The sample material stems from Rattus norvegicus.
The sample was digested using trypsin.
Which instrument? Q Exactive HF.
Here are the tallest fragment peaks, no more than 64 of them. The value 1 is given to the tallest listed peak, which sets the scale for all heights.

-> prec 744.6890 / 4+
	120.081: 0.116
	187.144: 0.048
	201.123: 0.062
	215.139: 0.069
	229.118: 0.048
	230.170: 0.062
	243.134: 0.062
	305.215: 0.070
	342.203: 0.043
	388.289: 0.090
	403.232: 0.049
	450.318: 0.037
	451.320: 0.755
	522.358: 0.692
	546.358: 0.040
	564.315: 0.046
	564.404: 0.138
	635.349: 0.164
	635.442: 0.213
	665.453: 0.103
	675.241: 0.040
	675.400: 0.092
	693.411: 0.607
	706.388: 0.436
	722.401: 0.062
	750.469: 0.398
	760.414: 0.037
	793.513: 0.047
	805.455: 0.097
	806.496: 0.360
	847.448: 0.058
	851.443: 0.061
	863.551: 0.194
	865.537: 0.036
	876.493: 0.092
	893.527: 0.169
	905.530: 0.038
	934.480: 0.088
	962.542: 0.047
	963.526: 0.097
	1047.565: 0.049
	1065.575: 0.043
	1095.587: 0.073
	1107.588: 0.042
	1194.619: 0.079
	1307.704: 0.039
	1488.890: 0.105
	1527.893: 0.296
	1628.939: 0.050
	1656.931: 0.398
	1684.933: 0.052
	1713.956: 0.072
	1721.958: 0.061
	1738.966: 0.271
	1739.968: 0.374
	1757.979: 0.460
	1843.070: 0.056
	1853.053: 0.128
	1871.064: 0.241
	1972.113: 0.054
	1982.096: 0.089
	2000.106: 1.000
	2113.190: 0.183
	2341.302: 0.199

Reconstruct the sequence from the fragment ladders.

Neutral precursor mass: 2974.727 Da, from m/z 744.6890 at charge 4+.

Start at 19.018 (water plus a proton) and follow the y series from the C-terminus:
y1 451.320: +432.302 = K(+304.21)
y2 522.358: +71.038 = A
y3 635.442: +113.084 = L/I
y4 750.469: +115.027 = D
y5 863.551: +113.082 = L/I
The gap from the last y ion to the whole peptide (MH+) is 2112.18, which corresponds to a gap (residues unknown)

From a start of one proton (1.007), the b ions read from the N-terminal end:
b? 693.411: +692.404 = a gap (residues unknown)
b? 806.496: +113.085 = L/I
b? 893.527: +87.031 = S
b? 1095.587: +202.060 = perhaps A + M, or D + S (order unknown)
b? 1527.893: +432.306 = K(+304.21)
b? 1656.931: +129.038 = E
b? 1757.979: +101.048 = T
b? 1871.064: +113.085 = L/I
b? 2000.106: +129.042 = E
b? 2113.190: +113.084 = L/I
b? 2341.302: +228.112 = perhaps D + L/I, or E + V, or M + P (order unknown)
Delta (MH+ - H2O - last b): 616.42 = a gap (residues unknown)

Together the steps give [692.404 Da]LS[202.060 Da]K[TMTpro]ETLELLDLAK[TMTpro], with each open stretch written as its mass. Any L could be I.

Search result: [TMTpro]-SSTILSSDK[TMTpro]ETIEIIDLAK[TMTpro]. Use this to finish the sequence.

Gap 692.404 -> [TMTpro]-SSTI (692.403)
Gap 202.060 -> SD (202.059)
Peptide mass: 2974.726 Da (calculated).

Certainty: near certain
Interpreted peaks:
b13: 2000.106
y1: 451.320
y2: 522.358
b4: 693.411
b11: 1757.979
y4: 750.469
b10: 1656.931
b11-H2O: 1739.968
b5: 806.496
b9: 1527.893
b12: 1871.064
y3: 635.442
b16: 2341.302
y5: 863.551
b14: 2113.190
b6: 893.527
b12-H2O: 1853.053
b4-H2O: 675.400
b13-H2O: 1982.096
b8: 1095.587
cleaved tag: 305.215
internal TI: 215.139
internal LS: 201.123
internal IE: 243.134
internal SSDK[TMTpro]: 722.401
a12: 1843.070
a13: 1972.113
a10: 1628.939
internal ID: 229.118
internal TI-CO: 187.144
b7-H2O: 962.542
internal IID: 342.203
a6: 865.537